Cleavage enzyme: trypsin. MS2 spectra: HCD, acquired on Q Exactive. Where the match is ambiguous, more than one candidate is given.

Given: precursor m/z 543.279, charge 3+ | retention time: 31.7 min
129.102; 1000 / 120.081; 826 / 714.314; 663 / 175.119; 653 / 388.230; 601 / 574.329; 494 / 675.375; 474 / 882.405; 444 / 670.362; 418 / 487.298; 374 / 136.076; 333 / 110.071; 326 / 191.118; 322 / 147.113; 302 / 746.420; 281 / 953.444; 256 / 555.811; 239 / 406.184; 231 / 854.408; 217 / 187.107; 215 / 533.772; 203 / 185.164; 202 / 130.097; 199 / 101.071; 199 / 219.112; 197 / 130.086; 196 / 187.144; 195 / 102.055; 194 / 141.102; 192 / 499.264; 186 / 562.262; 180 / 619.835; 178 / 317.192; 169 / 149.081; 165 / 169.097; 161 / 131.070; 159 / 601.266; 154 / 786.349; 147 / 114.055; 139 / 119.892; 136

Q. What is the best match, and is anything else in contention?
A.
  [+42.0106]-ASQNRDPAATSVAAAR (prob. 99%)

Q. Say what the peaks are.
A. 714.314 [b6+] | 175.119 [y1+] | 388.230 [y4+] | 574.329 [y6+] | 675.375 [y7+] | 882.405 [b8+] | 487.298 [y5+] | 746.420 [y8+] | 953.444 [b9+] | 406.184 [b7++] | 854.408 [a8+] | 187.107 [int SV] | 101.071 [imm. Q] | 141.102 [int PA-CO] | 562.262 [b11-H2O++] | 317.192 [y3+] | 169.097 [int PA] | 114.055 [b1+]

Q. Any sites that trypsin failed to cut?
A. Number missed: 1, directly after R5.

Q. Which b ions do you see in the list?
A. b1, b6, b7, b8 and b9.

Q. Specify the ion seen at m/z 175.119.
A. m/z 175.119 is assigned as y1+, that is, the last residue (R), charge 1+.

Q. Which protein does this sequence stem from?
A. Ubiquitin-conjugating enzyme E2 C (UBE2C, O00762), residues 2 to 17.